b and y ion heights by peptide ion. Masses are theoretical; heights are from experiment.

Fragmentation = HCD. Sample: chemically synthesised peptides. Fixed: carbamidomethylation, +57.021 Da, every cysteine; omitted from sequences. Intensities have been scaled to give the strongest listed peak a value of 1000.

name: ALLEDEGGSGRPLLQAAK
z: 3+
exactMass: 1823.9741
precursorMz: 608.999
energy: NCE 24
mz: [147.11, 185.13, 218.15, 298.21, 417.25, 427.26, 542.28, 543.26, 549.32, 577.84, 591.79, 642.36, 671.32, 699.87, 764.39, 820.93, 877.48]
intensity: [24, 292, 11, 88, 7, 25, 20, 9, 22, 117, 15, 123, 9, 452, 678, 1000, 19]
ion: ["y1", "b2", "y2", "b3", "y4", "b4", "b5", "b11++", "y11++", "y12++", "b12++", "y13++", "b6", "y14++", "y15++", "y16++", "y17++"]

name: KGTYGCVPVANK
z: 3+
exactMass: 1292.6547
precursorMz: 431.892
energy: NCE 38
mz: [147.11, 186.12, 216.13, 261.16, 264.66, 287.17, 332.19, 334.15, 431.26, 450.23, 507.26, 528.31, 627.38, 667.29, 766.36]
intensity: [531, 124, 81, 669, 260, 130, 1000, 20, 420, 264, 323, 976, 27, 436, 41]
ion: ["y1", "b2", "y4++", "y2", "y5++", "b3", "y3", "b6++", "y4", "b4", "b5", "y5", "y6", "b6", "b7"]

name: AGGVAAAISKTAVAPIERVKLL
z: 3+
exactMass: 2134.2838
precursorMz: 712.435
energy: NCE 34
mz: [129.07, 132.10, 186.09, 245.19, 285.16, 356.19, 427.23, 484.32, 498.27, 519.84, 762.98, 819.52, 855.04, 890.56, 926.07, 967.63, 1038.67, 1137.74, 1208.77, 1309.82]
intensity: [99, 308, 393, 195, 308, 165, 228, 388, 159, 106, 226, 108, 171, 306, 302, 1000, 414, 215, 121, 191]
ion: ["b2", "y1", "b3", "y2", "b4", "b5", "b6", "y8++", "b7", "y9++", "y14++", "y15++", "y16++", "y17++", "y18++", "y8", "y9", "y10", "y11", "y12"]

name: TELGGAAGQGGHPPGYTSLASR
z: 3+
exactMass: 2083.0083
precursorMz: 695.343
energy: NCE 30
mz: [175.12, 231.10, 344.18, 524.77, 650.33, 742.87, 778.38, 813.90, 842.40, 842.41, 870.92, 927.47, 951.49, 1048.54]
intensity: [107, 773, 80, 244, 192, 405, 524, 177, 409, 409, 1000, 522, 101, 587]
ion: ["y1", "b2", "b3", "y10++", "y13++", "y15++", "y16++", "y17++", "b10", "y18++", "y19++", "y20++", "y9", "y10"]

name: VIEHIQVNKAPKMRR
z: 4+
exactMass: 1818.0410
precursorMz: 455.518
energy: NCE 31
mz: [175.12, 213.16, 231.63, 296.18, 331.22, 334.20, 342.20, 344.21, 360.71, 367.22, 379.73, 410.24, 410.57, 443.77, 447.60, 462.26, 479.26, 493.29, 496.95, 500.80, 531.31, 536.30, 550.33, 574.00, 592.35, 614.36, 615.35, 670.90, 687.41, 720.40, 739.43, 758.45, 803.95, 819.47]
intensity: [168, 159, 5, 16, 8, 30, 9, 190, 26, 8, 172, 5, 9, 160, 68, 14, 58, 1000, 10, 366, 115, 996, 322, 964, 41, 619, 134, 646, 93, 57, 147, 16, 33, 17]
ion: ["y1", "b2", "y3++", "y7+++", "y2", "y8+++", "b3", "y5++", "b6++", "y9+++", "y6++", "b7++", "b11+++", "y7++", "y11+++", "y3", "b4", "y12+++", "b13+++", "y8++", "b9++", "y13+++", "y9++", "y14+++", "b5", "y10++", "b11++", "y11++", "y5", "b6", "y12++", "y6", "y13++", "b7"]

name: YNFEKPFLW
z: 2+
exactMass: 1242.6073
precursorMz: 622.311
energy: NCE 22
mz: [205.10, 278.11, 318.18, 425.18, 463.72, 465.25, 483.76, 520.27, 540.78, 554.22, 562.30, 682.32, 690.40, 779.37, 819.44, 926.44, 966.51, 1039.52, 1080.55]
intensity: [990, 1000, 218, 180, 11, 10, 73, 92, 69, 130, 222, 52, 195, 7, 335, 140, 917, 719, 139]
ion: ["y1", "b2", "y2", "b3", "b7++", "y3", "y7++", "b8++", "y8++", "b4", "y4", "b5", "y5", "b6", "y6", "b7", "y7", "b8", "y8"]

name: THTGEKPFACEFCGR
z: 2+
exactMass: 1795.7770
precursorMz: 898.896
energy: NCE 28
mz: [232.14, 239.11, 340.16, 392.17, 526.23, 539.24, 654.32, 779.84, 828.31, 848.37, 1046.42, 1143.47, 1271.57, 1400.61, 1457.63, 1558.68]
intensity: [25, 595, 261, 63, 293, 107, 392, 394, 65, 105, 52, 1000, 181, 84, 250, 161]
ion: ["y2", "b2", "b3", "y3", "b5", "y4", "b6", "y13++", "y6", "y14++", "y8", "y9", "y10", "y11", "y12", "y13"]

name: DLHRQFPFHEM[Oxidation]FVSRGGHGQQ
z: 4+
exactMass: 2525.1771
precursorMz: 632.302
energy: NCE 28
mz: [147.08, 229.12, 325.67, 332.16, 399.21, 447.73, 495.89, 521.27, 589.80, 654.32, 674.81, 732.35, 743.34, 751.36, 794.04, 797.41, 801.37, 865.40, 1041.53]
intensity: [1000, 74, 29, 31, 110, 31, 50, 44, 56, 68, 50, 224, 131, 211, 460, 98, 65, 101, 46]
ion: ["y1", "b2", "b5++", "y3", "b6++", "b7++", "y13+++", "b8++", "b9++", "b10++", "y12++", "b18+++", "y13++", "b19+++", "b20+++", "b6", "b12++", "y15++", "b8"]

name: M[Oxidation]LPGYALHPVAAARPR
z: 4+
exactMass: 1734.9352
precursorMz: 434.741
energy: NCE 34
mz: [175.12, 261.13, 272.17, 279.84, 321.20, 325.53, 370.73, 386.90, 419.26, 441.25, 460.26, 487.79, 492.61, 544.33, 570.35, 579.85, 641.38, 661.38, 689.89, 738.42, 740.45, 837.51]
intensity: [158, 58, 54, 39, 52, 24, 57, 24, 1000, 34, 57, 312, 141, 145, 28, 248, 132, 291, 480, 20, 56, 336]
ion: ["y1", "b2", "y2", "y8+++", "y6++", "y9+++", "y7++", "y11+++", "y8++", "y12+++", "y13+++", "y9++", "y14+++", "y10++", "y5", "y11++", "y6", "y12++", "y13++", "y14++", "y7", "y8"]

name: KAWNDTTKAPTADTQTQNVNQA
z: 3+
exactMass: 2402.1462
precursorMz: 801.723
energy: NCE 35
mz: [200.14, 218.11, 332.16, 386.22, 500.26, 508.76, 615.29, 700.84, 716.34, 751.37, 815.40, 817.38, 865.92, 929.95, 945.48, 986.97, 1016.52]
intensity: [351, 696, 782, 266, 257, 288, 563, 1000, 397, 423, 789, 556, 280, 355, 634, 502, 885]
ion: ["b2", "y2", "y3", "b3", "b4", "b9++", "b5", "b13++", "b6", "b14++", "b15++", "b7", "b16++", "b17++", "b8", "b18++", "b9"]

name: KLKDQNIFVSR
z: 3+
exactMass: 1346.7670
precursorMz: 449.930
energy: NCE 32
mz: [175.12, 242.19, 254.65, 262.15, 361.22, 364.21, 485.31, 508.29, 553.80, 587.33, 610.34, 613.37, 621.37, 727.41, 735.41, 840.49, 863.47, 978.50]
intensity: [256, 35, 13, 116, 347, 18, 11, 1000, 799, 30, 36, 60, 121, 104, 51, 16, 20, 53]
ion: ["y1", "b2", "y4++", "y2", "y3", "b6++", "b4", "y4", "y9++", "b10++", "y10++", "b5", "y5", "b6", "y6", "b7", "y7", "y8"]

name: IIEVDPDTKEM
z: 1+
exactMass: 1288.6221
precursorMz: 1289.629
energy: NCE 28
mz: [227.18, 356.22, 407.20, 455.29, 508.24, 570.31, 720.32, 782.39, 835.35, 883.44, 1011.54, 1063.46, 1140.58, 1176.55]
intensity: [51, 139, 77, 28, 146, 123, 1000, 49, 156, 76, 68, 98, 194, 16]
ion: ["b2", "b3", "y3", "b4", "y4", "b5", "y6", "b7", "y7", "b8", "b9", "y9", "b10", "y10"]